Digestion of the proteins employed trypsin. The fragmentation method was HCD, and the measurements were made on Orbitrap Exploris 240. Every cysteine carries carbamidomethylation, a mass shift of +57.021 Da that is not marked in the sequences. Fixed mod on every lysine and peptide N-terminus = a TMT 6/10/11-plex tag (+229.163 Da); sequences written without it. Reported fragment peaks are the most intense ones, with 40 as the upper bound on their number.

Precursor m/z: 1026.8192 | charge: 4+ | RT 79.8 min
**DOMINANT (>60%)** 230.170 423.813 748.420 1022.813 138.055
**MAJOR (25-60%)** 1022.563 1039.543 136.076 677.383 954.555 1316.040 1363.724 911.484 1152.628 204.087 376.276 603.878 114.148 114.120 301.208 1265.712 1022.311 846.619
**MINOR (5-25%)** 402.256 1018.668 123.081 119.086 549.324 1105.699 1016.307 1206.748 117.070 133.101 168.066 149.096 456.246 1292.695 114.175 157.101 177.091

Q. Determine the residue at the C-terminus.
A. Lysine (K)

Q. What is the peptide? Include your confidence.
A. ATFQAYQILIGKDMEETIEEETSGDLKK
Posterior probability: 99%

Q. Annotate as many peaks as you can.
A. {"cleaved tag": 230.170, "y3++": 423.813, "b5": 748.420, "y21+++": 1022.563, "b7": 1039.543, "Y immonium": 136.076, "b4": 677.383, "b13++": 954.555, "y18++": 1363.724, "b6": 911.484, "b8": 1152.628, "y1": 376.276, "y7++": 603.878, "b1": 301.208, "b9": 1265.712, "prec-H2O++++": 1022.311, "y3": 846.619, "b2": 402.256, "y5": 1018.668, "b3": 549.324, "y6": 1105.699, "y7": 1206.748}

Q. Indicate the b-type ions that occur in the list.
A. b1, b2, b3, b4, b5, b6, b7, b8, b9 and b13.

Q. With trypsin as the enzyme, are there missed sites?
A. Total missed: 2 (after K12 and K27).

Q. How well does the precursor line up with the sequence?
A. Calculated m/z 1026.8113 implies an error of +7.7 ppm.

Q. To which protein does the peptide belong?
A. Annexin A13 (Anxa13, Q99JG3), residues 208 to 235.